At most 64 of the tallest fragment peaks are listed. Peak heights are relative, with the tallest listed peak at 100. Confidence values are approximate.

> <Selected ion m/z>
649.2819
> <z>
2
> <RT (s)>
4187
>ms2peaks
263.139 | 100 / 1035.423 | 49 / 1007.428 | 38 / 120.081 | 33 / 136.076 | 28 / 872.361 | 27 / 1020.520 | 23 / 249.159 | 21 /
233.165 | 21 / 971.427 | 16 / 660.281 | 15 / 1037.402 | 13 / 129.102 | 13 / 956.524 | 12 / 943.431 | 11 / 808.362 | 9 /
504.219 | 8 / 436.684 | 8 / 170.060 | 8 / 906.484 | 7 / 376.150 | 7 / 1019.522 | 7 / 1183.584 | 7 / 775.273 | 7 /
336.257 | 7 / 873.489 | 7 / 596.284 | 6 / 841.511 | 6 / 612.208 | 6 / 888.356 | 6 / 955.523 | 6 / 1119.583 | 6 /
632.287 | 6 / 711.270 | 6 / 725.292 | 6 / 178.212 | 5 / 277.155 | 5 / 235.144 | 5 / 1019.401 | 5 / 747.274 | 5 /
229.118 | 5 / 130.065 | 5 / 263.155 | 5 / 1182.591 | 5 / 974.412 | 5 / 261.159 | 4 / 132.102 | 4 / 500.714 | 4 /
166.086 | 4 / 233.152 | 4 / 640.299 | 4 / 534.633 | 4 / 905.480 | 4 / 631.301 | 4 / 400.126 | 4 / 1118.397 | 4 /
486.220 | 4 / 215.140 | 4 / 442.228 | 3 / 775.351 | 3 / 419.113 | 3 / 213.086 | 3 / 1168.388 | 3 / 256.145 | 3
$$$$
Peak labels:
263.139 y2
1035.423 b8
1007.428 a8
120.081 F immonium
136.076 Y immonium
872.361 b7
233.165 a2
971.427 b8-CH4SO
660.281 b5
1037.402 y8
808.362 b7-CH4SO
436.684 b7++
376.150 internal-PDY
596.284 b5-CH4SO
632.287 a5
1019.401 y8-H2O
261.159 b2
166.086 y1
400.126 internal-M(+15.99)DH
213.086 internal-PD
Shortlist:
1. FLM(+15.99)DHPDYPF [99%]
Modifications: oxidation on M3
Explained intensity: 59%
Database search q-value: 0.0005
Protein: Aldo-keto reductase family 1 member C4 (AKR1C4, P17516)
Residues: 310-319
Organism: Homo sapiens

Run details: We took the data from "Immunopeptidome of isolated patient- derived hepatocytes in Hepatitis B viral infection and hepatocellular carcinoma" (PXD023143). The biological source of the sample is Homo sapiens. Recorded for this sample: extract: HLA-I bound peptides (immunoprecipitation). Protease digestion: not performed. Mass spectrometer: Orbitrap Fusion Lumos. Fragmentation method: HCD.